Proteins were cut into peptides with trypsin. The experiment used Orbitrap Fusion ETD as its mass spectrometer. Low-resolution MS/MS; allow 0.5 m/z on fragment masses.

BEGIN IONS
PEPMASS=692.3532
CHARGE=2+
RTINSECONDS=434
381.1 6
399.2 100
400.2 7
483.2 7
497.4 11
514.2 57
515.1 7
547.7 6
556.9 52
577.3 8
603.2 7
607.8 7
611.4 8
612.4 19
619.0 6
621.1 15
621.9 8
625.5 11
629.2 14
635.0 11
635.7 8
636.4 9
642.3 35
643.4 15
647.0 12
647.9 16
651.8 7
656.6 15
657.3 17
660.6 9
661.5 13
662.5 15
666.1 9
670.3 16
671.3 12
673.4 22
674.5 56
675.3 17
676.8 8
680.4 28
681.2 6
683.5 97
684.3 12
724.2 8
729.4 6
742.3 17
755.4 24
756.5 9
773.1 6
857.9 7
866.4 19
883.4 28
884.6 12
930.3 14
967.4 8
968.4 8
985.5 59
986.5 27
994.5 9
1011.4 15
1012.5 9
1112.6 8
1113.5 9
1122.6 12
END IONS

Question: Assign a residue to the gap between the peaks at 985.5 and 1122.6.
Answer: A residue mass of 137.1, that of histidine (H), matches the observed gap of 137.1.

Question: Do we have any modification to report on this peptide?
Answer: None.

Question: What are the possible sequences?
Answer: AAETQQLKDHSR, probability 99%

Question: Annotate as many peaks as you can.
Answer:
- 381.1: y3-H2O
- 399.2: y3
- 400.2: y3 13C
- 483.2: b5-H2O
- 514.2: y4
- 515.1: y4 13C
- 547.7: y9-H2O^2
- 556.9: y9^2
- 629.2: b6
- 642.3: y5
- 643.4: y5 13C
- 683.5: p-H2O^2
- 724.2: b7-H2O
- 742.3: b7
- 755.4: y6
- 756.5: y6 13C
- 866.4: y7-NH3
- 883.4: y7
- 884.6: y7 13C
- 967.4: b9-H2O
- 968.4: b9-NH3
- 985.5: b9
- 986.5: b9 13C
- 994.5: y8-NH3
- 1011.4: y8
- 1012.5: y8 13C
- 1112.6: y9
- 1122.6: b10

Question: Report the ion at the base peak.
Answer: You are looking at y3 at m/z 399.2, which corresponds to the last 3 residues (HSR), charge 1+.